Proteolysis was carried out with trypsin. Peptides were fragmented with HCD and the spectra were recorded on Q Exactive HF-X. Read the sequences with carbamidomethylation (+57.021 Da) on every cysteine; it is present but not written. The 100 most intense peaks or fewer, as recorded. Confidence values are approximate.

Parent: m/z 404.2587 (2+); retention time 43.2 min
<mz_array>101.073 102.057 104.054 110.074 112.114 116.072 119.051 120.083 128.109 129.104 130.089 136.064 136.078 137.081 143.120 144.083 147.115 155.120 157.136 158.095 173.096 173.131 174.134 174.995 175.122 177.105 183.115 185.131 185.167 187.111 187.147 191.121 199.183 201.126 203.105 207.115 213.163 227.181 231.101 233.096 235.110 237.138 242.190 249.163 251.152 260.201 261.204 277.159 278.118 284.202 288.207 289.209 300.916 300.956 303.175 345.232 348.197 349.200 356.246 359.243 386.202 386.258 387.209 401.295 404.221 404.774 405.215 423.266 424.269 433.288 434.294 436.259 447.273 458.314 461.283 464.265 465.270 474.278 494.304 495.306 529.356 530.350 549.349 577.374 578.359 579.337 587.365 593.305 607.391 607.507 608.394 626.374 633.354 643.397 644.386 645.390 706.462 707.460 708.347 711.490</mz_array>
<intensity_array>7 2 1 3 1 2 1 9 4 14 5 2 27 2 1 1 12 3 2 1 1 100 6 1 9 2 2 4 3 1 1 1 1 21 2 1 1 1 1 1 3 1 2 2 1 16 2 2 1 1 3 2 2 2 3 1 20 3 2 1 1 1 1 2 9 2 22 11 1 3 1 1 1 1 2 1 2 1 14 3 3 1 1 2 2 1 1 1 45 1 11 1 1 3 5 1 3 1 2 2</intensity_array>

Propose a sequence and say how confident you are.
TVIAYLK [0.99]

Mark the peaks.
147.115 (y1) | 260.201 (y2) | 423.266 (y3) | 494.304 (y4) | 607.391 (y5) | 706.462 (y6) | 201.126 (b2) | 129.104 (y1-H2O) | 130.089 (y1-NH3) | 242.190 (y2-H2O) | 183.115 (b2-H2O) | 643.397 (b6-H2O) | 173.131 (a2) | 157.136 (int. IA-CO) | 185.131 (int. IA) | 185.167 (int. VI-CO) | 207.115 (int. AY-CO) | 213.163 (int. VI) | 235.110 (int. AY) | 249.163 (int. YL-CO) | 277.159 (int. YL) | 284.202 (int. VIA) | 348.197 (int. IAY) | 461.283 (int. IAYL) | 136.078 (imm. Y) | 137.081 (imm. Y iso1) | 174.134 (a2 iso1) | 261.204 (y2 iso1) | 349.200 (int. IAY iso1) | 424.269 (y3 iso1) | 495.306 (y4 iso1) | 608.394 (y5 iso1) | 707.460 (y6 iso1)

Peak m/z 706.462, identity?
The m/z 706.462 peak is y6, meaning the last 6 residues (VIAYLK), charge 1+.

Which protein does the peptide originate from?
MBL fold metallo-hydrolase (CNY62_11615, A0A1D2LHJ4, Brochothrix thermosphacta), residues 63 to 69.

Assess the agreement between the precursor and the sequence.
Error in ppm: +15.7 (calculated m/z 404.2524).

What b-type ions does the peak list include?
b2.